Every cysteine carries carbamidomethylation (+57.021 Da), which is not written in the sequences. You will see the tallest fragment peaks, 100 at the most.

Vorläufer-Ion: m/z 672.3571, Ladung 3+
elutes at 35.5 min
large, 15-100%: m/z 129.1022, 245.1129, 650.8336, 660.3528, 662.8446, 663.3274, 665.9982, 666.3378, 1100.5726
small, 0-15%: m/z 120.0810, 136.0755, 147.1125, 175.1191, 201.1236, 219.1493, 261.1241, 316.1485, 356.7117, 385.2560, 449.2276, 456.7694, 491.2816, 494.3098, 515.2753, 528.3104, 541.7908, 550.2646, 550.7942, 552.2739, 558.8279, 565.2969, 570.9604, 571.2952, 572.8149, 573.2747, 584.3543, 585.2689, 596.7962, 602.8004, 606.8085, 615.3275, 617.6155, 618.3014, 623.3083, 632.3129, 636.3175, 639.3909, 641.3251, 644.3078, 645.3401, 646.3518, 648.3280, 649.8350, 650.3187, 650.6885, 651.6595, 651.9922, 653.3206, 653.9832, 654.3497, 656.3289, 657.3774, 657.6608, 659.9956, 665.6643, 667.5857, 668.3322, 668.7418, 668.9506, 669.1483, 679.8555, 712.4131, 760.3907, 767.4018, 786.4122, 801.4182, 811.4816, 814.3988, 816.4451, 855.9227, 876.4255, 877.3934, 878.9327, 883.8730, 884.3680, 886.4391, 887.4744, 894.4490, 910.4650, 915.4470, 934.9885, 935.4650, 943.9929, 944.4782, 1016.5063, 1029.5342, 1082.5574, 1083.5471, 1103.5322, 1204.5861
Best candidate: KVWGIQVTSTEEYPHLK
Match confidence: high, 99%
Modifications: none
Formula: C93H143N23O27
Calculated monoisotopic mass: 2014.0524 Da
Precursor neutral mass: 2014.049 Da
Interpreted peaks: 129.1022 is y1-H2O, 136.0755 is immonium Y, 147.1125 is y1, 356.7117 is b6++, 449.2276 is y7-H2O++, 456.7694 is b8++, 491.2816 is b9-H2O++, 494.3098 is y4, 552.2739 is y9++, 584.3543 is b5, 602.8004 is y10++, 606.8085 is b11-NH3++, 615.3275 is b11++, 657.3774 is y5, 679.8555 is b12++, 712.4131 is b6, 786.4122 is y6, 801.4182 is y14++, 811.4816 is b7, 894.4490 is y15++, 915.4470 is y7, 934.9885 is b16++, 935.4650 is y16-NH3++, 943.9929 is y16++, 1016.5063 is y8, 1103.5322 is y9, 1204.5861 is y10

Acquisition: Experimental condition: run type: standard. Dissociation method: HCD. Source: synthetic peptides.